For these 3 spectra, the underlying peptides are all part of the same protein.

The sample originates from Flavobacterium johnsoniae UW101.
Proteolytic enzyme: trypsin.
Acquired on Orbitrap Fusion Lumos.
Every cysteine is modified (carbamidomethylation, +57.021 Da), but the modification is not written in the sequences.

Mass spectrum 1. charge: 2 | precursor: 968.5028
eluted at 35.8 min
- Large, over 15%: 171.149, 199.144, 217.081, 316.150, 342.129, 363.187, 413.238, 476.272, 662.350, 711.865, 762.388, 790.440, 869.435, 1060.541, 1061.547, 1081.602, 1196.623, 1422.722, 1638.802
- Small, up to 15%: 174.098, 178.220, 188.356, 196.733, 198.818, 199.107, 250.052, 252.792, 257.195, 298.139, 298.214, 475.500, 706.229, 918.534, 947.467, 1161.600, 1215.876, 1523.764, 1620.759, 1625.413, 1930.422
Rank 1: VVVDTPEDYKKWLSEK (prob. 99%)
Marked peaks:
a2+	171.149
internal TP	199.107
b2+	199.144
internal DT	217.081
internal KK	257.195
internal VDT-H2O	298.139
b3+	298.214
internal VDT	316.150
internal PED	342.129
y3+	363.187
b4+	413.238
y4+	476.272
y5+	662.350
y11++	711.865
y12++	762.388
y6+	790.440
y14++	869.435
y7+	918.534
y8+	1081.602
y9+	1196.623
y11+	1422.722
y12+	1523.764
y13+	1638.802

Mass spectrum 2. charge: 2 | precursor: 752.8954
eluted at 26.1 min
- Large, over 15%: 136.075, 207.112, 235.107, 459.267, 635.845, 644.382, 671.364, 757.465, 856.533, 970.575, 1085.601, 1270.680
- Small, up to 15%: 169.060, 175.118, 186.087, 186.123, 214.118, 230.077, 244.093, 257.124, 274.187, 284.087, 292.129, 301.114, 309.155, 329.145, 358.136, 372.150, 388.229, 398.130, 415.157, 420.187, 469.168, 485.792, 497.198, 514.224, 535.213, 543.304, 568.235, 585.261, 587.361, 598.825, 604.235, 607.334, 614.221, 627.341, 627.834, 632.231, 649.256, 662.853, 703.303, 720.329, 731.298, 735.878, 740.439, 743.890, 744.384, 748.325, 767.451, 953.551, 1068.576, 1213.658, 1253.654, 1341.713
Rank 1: YAGQDNVLGKANVR (prob. 99%)
Marked peaks:
immonium Y	136.075
y1+	175.118
internal GQ	186.087
internal GK	186.123
a2+	207.112
internal NV	214.118
internal DN	230.077
b2+	235.107
internal QD	244.093
internal AGQ	257.124
y2+	274.187
b3+	292.129
internal GQD	301.114
internal DNV	329.145
internal QDN	358.136
internal AGQD	372.150
y3+	388.229
internal GQDN	415.157
b4+	420.187
y4+	459.267
y9++	485.792
b5+	535.213
y10++	543.304
y5+	587.361
y11-NH3++	598.825
y11++	607.334
b6-NH3+	632.231
y12++	635.845
y6+	644.382
b6+	649.256
y13-NH3++	662.853
y13++	671.364
a7+	720.329
b7-NH3+	731.298
y7-NH3+	740.439
precursor-H2O++	743.890
precursor-NH3++	744.384
b7+	748.325
y7+	757.465
y8+	856.533
y9-NH3+	953.551
y9+	970.575
y10-NH3+	1068.576
y10+	1085.601
y11+	1213.658
y12-NH3+	1253.654
y12+	1270.680
y13+	1341.713

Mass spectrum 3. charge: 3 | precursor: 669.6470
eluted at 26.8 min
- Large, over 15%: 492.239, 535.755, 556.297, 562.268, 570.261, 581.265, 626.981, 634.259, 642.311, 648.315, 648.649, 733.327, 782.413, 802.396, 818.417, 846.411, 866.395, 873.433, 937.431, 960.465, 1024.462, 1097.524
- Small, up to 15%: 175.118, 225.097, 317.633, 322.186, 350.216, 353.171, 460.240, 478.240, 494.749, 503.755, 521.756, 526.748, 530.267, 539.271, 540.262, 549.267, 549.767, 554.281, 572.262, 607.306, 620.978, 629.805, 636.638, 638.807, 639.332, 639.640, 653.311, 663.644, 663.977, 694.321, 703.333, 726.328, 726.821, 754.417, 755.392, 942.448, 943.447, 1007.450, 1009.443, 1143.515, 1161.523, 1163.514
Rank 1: M[+15.9949]RSQDVLHSAYM[+15.9949]PHFR (prob. 99%)
Marked peaks:
y1+	175.118
internal HS	225.097
b5++	317.633
y2+	322.186
internal VLH	350.216
b8++	492.239
b9-H2O++	526.748
b9++	535.755
y4-NH3+	539.271
y9-CH4SO++	549.267
y4+	556.297
b10-H2O++	562.268
b5-CH4SO+	570.261
y9-H2O++	572.262
y9++	581.265
b5+	634.259
y5-CH4SO+	639.332
precursor-CH4SO+++	648.315
precursor-CH4SO+++ iso1	648.649
precursor-H2O+++	663.644
precursor-NH3+++	663.977
y5+	703.333
b12++	726.328
b6+	733.327
b7-CH4SO+	782.413
y6-CH4SO+	802.396
a7+	818.417
b7+	846.411
y6+	866.395
y7-CH4SO+	873.433
y7+	937.431
y8-CH4SO+	960.465
y8+	1024.462
y9-CH4SO+	1097.524
y9-H2O+	1143.515
y9+	1161.523

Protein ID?
cytochrome-c oxidase (Fjoh_1640, A5FJE3).

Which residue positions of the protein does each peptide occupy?
YAGQDNVLGKANVR (182-195), MRSQDVLHSAYMPHFR (233-248), VVVDTPEDYKKWLSEK (330-345).

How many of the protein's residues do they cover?
46 of 396 residues; coverage 12%.